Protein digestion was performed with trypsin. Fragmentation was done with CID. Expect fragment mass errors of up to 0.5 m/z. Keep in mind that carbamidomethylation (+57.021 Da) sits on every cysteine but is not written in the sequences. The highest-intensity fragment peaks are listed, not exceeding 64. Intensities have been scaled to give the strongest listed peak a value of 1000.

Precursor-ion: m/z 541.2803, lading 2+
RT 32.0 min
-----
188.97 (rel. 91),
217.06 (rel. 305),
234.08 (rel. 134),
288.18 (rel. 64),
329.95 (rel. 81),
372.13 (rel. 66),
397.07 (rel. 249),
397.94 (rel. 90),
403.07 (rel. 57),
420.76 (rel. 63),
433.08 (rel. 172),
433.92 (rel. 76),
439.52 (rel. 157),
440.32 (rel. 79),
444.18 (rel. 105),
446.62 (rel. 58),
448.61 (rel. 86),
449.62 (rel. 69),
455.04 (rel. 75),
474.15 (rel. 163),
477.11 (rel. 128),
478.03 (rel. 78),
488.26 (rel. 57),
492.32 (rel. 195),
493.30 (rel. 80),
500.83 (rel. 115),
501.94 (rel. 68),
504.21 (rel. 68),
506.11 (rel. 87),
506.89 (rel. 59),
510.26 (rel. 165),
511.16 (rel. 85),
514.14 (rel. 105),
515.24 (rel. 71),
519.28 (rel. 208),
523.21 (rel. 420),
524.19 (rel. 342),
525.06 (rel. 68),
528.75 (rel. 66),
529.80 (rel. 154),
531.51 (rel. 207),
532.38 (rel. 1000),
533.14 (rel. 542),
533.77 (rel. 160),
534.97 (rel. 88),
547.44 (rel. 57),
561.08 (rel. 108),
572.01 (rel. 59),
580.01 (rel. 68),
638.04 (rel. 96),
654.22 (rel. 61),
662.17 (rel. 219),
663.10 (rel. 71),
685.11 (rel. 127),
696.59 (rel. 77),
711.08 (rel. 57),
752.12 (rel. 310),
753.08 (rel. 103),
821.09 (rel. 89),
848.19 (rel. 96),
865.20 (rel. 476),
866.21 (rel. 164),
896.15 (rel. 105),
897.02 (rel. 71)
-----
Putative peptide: SELNQIYSK
Confidence in the match: 99%
Modified residues: none | Molecular formula: C47H76N12O17 | Monoisotopic mass: 1080.5451 Da | Error: +0.8 ppm | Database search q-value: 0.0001 | Measured neutral mass: 1080.546 Da | Order taken from the database: S1-E2, S8-K9
Assigned peaks: 188.97: a(2), 217.06: b(2), 234.08: y(2), 329.95: b(3), 397.07: y(3), 397.94: y(3) iso1, 433.08: y(7)²⁺, 444.18: b(4), 510.26: y(4), 532.38: parent-H2O²⁺, 572.01: b(5), 638.04: y(5), 685.11: b(6), 752.12: y(6), 753.08: y(6) iso1, 848.19: b(7), 865.20: y(7), 866.21: y(7) iso1